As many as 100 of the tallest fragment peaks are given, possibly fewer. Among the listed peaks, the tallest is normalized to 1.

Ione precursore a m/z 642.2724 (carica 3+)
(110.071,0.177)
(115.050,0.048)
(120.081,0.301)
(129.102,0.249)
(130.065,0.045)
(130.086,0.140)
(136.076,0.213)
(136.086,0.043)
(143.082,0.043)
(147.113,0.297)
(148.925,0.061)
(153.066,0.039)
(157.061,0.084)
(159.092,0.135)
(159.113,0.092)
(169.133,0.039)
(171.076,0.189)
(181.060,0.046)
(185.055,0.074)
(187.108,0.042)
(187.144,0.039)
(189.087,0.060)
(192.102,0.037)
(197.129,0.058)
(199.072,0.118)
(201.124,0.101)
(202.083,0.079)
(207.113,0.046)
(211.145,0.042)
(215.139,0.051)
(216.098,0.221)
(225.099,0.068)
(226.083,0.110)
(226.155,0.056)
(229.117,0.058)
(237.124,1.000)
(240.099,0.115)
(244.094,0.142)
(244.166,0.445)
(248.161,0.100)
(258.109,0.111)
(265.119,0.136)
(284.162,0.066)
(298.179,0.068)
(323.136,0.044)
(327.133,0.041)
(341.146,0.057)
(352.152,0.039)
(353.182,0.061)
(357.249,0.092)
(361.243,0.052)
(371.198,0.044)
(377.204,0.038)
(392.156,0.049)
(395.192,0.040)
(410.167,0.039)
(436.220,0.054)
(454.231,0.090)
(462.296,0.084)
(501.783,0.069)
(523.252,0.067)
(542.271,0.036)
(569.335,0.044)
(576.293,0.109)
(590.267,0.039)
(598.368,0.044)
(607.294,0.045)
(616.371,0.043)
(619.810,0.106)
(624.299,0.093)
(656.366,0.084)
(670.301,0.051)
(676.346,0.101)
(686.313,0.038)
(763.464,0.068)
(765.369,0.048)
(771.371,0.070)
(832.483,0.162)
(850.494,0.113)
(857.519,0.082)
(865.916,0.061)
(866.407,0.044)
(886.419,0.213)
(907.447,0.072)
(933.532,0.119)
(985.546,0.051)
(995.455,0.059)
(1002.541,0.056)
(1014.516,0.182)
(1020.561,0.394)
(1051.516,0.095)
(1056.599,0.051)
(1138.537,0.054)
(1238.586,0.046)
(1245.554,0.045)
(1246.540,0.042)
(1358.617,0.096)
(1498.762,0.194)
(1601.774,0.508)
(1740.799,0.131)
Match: NECFLS[+79.9663]HKDDSPDLPK (0.90)
Protein: Albumin (ALB, P02769)
Species: Bos taurus
Neutral mass: 1923.795 Da
Matched peaks:
110.071: imm. H
120.081: imm. F
129.102: y1-H2O+
130.086: y1-NH3+
147.113: y1+
216.098: a2+
226.083: b2-H2O+
226.155: y2-H2O+
244.094: b2+
244.166: y2+
357.249: y3+
569.335: y5+
576.293: y10++
656.366: y6+
886.419: y8+
1014.516: y9+

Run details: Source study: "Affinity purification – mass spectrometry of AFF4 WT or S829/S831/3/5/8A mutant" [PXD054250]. The sample under study is from Homo sapiens. Sample details: strain: HEK293T; material: cells; treatment: insulin; dose: 100 nM; time: 30 min; extract: anti-FLAG immunoprecipitation. The enzyme used for digestion was trypsin. Spectra were acquired on Orbitrap Fusion Lumos. Fragment m/z values are singly charged equivalents where a charge could be assigned, and as recorded otherwise.